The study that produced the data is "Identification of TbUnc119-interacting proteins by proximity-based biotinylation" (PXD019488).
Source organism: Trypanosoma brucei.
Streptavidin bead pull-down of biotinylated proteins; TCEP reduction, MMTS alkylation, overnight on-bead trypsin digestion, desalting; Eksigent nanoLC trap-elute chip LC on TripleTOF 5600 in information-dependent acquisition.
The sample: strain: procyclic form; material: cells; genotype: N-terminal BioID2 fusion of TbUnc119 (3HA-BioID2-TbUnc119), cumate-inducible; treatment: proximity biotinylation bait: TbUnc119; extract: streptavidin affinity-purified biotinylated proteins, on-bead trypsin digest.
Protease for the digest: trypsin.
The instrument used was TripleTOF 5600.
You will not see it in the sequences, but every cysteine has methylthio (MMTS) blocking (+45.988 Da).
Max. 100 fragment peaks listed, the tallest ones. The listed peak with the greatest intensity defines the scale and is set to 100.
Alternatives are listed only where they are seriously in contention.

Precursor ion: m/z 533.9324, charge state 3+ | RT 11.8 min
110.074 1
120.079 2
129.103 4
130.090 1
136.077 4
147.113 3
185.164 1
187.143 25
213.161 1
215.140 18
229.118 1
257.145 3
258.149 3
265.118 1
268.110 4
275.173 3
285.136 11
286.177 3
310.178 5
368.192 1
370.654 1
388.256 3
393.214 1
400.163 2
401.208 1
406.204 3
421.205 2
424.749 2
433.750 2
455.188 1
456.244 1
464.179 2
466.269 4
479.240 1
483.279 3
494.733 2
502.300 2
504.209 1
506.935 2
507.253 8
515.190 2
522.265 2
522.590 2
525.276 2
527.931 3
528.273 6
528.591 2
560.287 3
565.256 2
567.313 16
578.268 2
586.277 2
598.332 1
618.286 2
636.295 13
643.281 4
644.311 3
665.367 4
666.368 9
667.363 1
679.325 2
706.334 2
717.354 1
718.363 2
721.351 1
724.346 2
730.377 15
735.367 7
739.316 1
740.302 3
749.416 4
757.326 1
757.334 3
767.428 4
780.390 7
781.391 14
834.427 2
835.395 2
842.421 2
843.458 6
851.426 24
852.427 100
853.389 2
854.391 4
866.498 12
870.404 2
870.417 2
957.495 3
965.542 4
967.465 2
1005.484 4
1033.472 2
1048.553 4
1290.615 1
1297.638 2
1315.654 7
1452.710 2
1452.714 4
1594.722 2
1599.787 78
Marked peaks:
147.11 → y1
310.18 → y2
466.27 → y4
567.31 → y5
730.38 → y6
843.46 → y7
957.50 → y8
1315.65 → y11
1452.71 → y12
285.14 → b2
400.16 → b3
515.19 → b4
643.28 → b5
757.33 → b6
870.42 → b7
1033.47 → b8
1290.62 → b11
129.10 → y1-H2O
1297.64 → y11-H2O
739.32 → b6-H2O
740.30 → b6-NH3
370.65 → b6-NH3^2
853.39 → b7-NH3
257.15 → a2
842.42 → a7
1005.48 → a8
527.93 → p-H2O^3
1599.79 → p
110.07 → imm(H)
120.08 → imm(F)
136.08 → imm(Y)
Ranked matches:
#1 FHDDKNLYTGVYK, probability 99%
PTMs: none; Elemental formula: C74H106N18O22; Calculated monoisotopic mass: 1598.7729 Da; Mass error: +1.5 ppm; Matched intensity: 35%; Bonds covered: 11 of 12; Species: Trypanosoma brucei; Observed mass: 1598.775 Da